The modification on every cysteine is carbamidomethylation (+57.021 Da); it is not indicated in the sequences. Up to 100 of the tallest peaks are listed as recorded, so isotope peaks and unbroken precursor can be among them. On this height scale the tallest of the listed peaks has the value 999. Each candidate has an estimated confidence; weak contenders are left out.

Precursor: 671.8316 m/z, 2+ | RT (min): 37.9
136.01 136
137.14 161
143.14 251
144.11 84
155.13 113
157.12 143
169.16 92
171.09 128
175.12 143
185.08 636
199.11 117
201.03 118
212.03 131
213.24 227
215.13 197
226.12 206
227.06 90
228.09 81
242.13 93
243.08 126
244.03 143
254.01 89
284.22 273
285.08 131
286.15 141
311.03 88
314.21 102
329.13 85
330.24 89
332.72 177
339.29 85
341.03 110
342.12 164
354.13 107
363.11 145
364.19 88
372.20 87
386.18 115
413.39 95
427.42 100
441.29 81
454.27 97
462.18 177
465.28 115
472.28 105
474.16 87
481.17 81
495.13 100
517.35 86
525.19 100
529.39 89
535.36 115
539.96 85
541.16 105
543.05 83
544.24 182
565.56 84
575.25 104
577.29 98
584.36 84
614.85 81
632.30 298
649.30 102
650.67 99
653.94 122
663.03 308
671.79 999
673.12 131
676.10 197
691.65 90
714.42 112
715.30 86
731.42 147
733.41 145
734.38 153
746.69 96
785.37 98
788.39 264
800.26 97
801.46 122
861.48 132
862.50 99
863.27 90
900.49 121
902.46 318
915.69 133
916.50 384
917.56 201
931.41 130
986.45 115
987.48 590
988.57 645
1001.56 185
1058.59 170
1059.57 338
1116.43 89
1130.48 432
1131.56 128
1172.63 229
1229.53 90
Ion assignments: 155.13 is y1 +K(+8); 472.28 is y4 +MEG; 632.30 is y5 +C; 731.42 is y6 +V; 788.39 is y7 +G; 902.46 is y8 +N; 1001.56 is y9 +V; 1130.48 is y10 +E; 1229.53 is y11 +V; 213.24 is b2 +IV; 342.12 is b3 +E; 441.29 is b4 +V; 137.14 is y1-H2O; 454.27 is y4-H2O; 185.08 is a2; 314.21 is a3; 413.39 is a4; 663.03 is precursor-H2O^2
Sequence: IVEVNGVCMEGK(+8) (confident, 99%)
PTMs: a heavy SILAC label on K12
Molecular formula: C49[13C]6H95N13[15N]2O19S2
Theoretical neutral mass: 1341.6512 Da
Matched intensity: 24%
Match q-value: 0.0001
Protein match: Na(+)/H(+) exchange regulatory cofactor NHE-RF1 (NHERF1, O14745)
Residues: 199-210
Species: Homo sapiens

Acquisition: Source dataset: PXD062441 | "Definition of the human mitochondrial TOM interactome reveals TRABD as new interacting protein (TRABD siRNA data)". Sampled organism(s): Homo sapiens. The sample: strain: HEK293 Flp-In T-REx; material: whole cell lysate; medium: SILAC DMEM high glucose with 10% dialyzed FBS; time: 72 h after siRNA transfection; silac mix: TRABD siRNA versus non-targeting siRNA. The proteins had been digested by trypsin. Data were collected with HCD fragmentation on Orbitrap Ascend. Low-resolution MS/MS; allow 0.5 m/z on fragment masses.